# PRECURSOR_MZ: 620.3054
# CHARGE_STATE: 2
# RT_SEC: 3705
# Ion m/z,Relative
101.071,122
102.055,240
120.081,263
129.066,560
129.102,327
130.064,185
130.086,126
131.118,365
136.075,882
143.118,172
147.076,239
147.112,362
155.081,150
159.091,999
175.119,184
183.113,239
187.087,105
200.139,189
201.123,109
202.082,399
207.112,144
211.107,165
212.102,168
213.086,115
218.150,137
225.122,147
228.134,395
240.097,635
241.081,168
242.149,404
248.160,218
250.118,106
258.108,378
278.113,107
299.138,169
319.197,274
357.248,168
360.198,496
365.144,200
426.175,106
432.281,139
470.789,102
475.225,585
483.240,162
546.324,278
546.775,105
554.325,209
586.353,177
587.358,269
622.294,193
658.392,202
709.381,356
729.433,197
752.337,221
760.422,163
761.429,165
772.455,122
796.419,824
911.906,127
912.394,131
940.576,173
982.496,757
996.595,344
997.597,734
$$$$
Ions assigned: 101.07 -> imm. Q; 102.06 -> a1; 129.10 -> y1-H2O; 130.09 -> y1-NH3; 136.08 -> imm. Y; 147.11 -> y1; 159.09 -> imm. W; 200.14 -> y2-H2O; 201.12 -> y2-NH3; 218.15 -> y2; 240.10 -> b2-H2O; 241.08 -> b2-NH3; 258.11 -> b2; 319.20 -> y3; 365.14 -> internal-SYN; 426.18 -> b3-H2O; 432.28 -> y4; 483.24 -> y8-NH3++; 546.32 -> y5; 546.78 -> y9-H2O++; 709.38 -> y6; 796.42 -> y7; 982.50 -> y8
Rank 1: EQWSYNLTAK, 99%
Chemical formula: C56H82N14O18
Backbone bonds with an ion: 8 of 9
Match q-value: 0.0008
Taxon: Marchantia polymorpha
Measured neutral mass: 1238.596 Da
Order not fixed by the main ion series: E1-Q2

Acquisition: This one is from Marchantia polymorpha. Conditions of this sample: run type: fraction series; material: thallus with rhizoids; pooled conditions: Tak-1, Tak-2, Mpfer-1, Mpmri-1; extract: strong cation exchange fractionation; fraction: SCX fraction 5. The peptides come from proteins digested with trypsin. Measured on Q Exactive Plus (HCD).